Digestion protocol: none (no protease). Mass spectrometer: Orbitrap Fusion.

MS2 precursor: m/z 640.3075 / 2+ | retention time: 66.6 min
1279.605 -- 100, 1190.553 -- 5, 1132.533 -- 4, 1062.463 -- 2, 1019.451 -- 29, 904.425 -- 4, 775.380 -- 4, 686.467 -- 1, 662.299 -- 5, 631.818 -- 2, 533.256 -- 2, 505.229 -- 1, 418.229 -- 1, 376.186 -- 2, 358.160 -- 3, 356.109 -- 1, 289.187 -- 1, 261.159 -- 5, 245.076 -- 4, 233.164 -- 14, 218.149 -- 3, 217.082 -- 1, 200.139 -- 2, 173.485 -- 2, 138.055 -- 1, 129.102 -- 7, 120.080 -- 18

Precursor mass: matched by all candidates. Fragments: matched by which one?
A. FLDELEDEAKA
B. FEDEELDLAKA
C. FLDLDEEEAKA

A
The counts of b and y ions that match are 14 for A, 5 for B and 10 for C.

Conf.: confident, 99%
What each peak is:
218.15  y2
289.19  y3
418.23  y4
533.26  y5
662.30  y6
775.38  y7
904.43  y8
1019.45  y9
1132.53  y10
261.16  b2
376.19  b3
505.23  b4
1062.46  b9
1190.55  b10
200.14  y2-H2O
233.16  a2
1279.61  prec
217.08  internal DE-CO
245.08  internal DE
358.16  internal LDE
120.08  Imm-F